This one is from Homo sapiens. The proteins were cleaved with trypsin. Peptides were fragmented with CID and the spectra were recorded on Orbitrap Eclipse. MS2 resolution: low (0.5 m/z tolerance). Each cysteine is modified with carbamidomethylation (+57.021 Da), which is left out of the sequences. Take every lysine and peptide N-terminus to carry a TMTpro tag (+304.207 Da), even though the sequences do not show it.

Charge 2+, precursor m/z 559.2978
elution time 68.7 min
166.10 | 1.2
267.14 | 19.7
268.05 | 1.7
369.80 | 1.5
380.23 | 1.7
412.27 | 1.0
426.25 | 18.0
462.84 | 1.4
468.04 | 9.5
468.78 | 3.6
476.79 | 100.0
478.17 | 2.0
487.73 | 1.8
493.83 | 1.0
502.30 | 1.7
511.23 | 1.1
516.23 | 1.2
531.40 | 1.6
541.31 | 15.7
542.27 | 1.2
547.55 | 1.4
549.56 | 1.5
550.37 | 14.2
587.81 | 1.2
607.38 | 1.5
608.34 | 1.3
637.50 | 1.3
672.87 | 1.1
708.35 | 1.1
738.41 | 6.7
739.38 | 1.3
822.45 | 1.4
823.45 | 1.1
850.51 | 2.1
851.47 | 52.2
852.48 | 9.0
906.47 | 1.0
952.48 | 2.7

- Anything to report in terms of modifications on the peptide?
  No, none.

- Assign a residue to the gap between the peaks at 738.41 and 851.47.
  Gap 113.06: leucine or isoleucine (L/I), residue mass 113.08.

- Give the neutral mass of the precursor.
  Result 1116.581 Da; calc: (m/z − 1.00728) × 2.

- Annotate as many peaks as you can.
  y_1 = 166.10, y_2 = 267.14, y_3 = 380.23, prec-H2O^2+ = 550.37, b_4 = 738.41, b_4 iso1 = 739.38, b_5 = 851.47, b_5 iso1 = 852.48, b_6 = 952.48

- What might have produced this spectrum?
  {"SSQMITF": "confident"}

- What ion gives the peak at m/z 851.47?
  You are looking at b_5 at m/z 851.47, which corresponds to the first 5 residues (SSQMI), charge 1+.

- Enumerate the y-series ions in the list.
  y1, y2 and y3.